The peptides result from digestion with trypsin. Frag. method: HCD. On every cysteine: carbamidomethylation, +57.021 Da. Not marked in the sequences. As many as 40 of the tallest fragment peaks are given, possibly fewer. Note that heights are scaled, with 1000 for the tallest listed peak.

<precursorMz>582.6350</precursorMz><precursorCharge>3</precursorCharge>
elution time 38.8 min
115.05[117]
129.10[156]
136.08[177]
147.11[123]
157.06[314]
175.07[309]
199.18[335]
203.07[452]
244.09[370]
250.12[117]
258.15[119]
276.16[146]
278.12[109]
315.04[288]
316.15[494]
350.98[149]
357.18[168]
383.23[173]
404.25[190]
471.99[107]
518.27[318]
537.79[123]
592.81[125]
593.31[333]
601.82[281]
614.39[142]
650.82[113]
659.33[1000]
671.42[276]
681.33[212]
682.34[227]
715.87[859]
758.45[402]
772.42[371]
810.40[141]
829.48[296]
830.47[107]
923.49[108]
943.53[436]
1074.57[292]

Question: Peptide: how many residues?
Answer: 16 residues in total.

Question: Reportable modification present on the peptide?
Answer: No modification to report.

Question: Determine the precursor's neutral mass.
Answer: A neutral mass of 1744.883 Da follows from (m/z − 1.00728) × 3.

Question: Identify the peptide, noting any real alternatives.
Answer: SDLIDQMNASGPIKEK
Match confidence: 99%

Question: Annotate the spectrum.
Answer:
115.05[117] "?"
129.10[156] "y1-H2O+"
136.08[177] "?"
147.11[123] "y1+"
157.06[314] "?"
175.07[309] "a2+"
199.18[335] "?"
203.07[452] "b2+"
244.09[370] "DQ internal"
250.12[117] "?"
258.15[119] "y2-H2O+"
276.16[146] "y2+"
278.12[109] "?"
315.04[288] "?"
316.15[494] "b3+"
350.98[149] "?"
357.18[168] "IDQ internal"
383.23[173] "?"
404.25[190] "y3+"
471.99[107] "?"
518.27[318] "?"
537.79[123] "y10++"
592.81[125] "y11-H2O++"
593.31[333] "y11-NH3++"
601.82[281] "y11++"
614.39[142] "y5+"
650.82[113] "y12-NH3++"
659.33[1000] "y12++"
671.42[276] "y6+"
681.33[212] "?"
682.34[227] "?"
715.87[859] "y13++"
758.45[402] "y7+"
772.42[371] "y14++"
810.40[141] "?"
829.48[296] "y8+"
830.47[107] "?"
923.49[108] "?"
943.53[436] "y9+"
1074.57[292] "y10+"